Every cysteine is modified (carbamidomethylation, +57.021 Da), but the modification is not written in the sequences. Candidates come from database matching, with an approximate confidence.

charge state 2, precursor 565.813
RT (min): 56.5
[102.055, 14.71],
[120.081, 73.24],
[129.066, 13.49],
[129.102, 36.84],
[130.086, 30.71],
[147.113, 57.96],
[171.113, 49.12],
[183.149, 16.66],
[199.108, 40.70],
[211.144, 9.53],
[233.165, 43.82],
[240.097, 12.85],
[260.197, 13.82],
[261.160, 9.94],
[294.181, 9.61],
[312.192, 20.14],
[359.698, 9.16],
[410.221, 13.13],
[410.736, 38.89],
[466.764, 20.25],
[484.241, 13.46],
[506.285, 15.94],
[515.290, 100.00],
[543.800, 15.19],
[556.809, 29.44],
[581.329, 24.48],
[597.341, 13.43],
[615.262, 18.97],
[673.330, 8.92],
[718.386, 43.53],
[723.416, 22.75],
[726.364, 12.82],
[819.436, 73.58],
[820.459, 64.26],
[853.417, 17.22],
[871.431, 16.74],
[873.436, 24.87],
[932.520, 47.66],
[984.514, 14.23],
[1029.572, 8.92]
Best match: TPLTHSSFLK
ID confidence: confident, 99%
Mods: none; Formula: C52H83N13O15; Calculated monoisotopic mass: 1129.6132 Da; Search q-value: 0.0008; Observed mass: 1129.611 Da; Termini: one end was not made by the enzyme
Ions assigned:
147.113 y_1
260.197 y_2
581.329 y_5
718.386 y_6
359.698 y_6++
819.436 y_7
410.221 y_7++
932.520 y_8
466.764 y_8++
1029.572 y_9
515.290 y_9++
199.108 b_2
312.192 b_3
871.431 b_8
984.514 b_9
129.102 y_1-H2O
130.086 y_1-NH3
506.285 y_9-H2O++
294.181 b_3-H2O
853.417 b_8-H2O
171.113 a_2
556.809 precursor-H2O++
183.149 int PL-CO
211.144 int PL
233.165 int FL-CO
261.160 int FL
120.081 immonium F

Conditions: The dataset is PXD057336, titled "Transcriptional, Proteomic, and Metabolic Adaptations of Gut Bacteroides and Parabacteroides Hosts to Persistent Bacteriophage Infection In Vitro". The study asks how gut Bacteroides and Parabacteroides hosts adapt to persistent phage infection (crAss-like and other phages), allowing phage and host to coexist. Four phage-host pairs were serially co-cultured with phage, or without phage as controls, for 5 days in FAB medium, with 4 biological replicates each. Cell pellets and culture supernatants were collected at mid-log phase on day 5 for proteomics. Proteolysis was carried out with trypsin. Spectra from Orbitrap Exploris 480, fragmentation method HCD.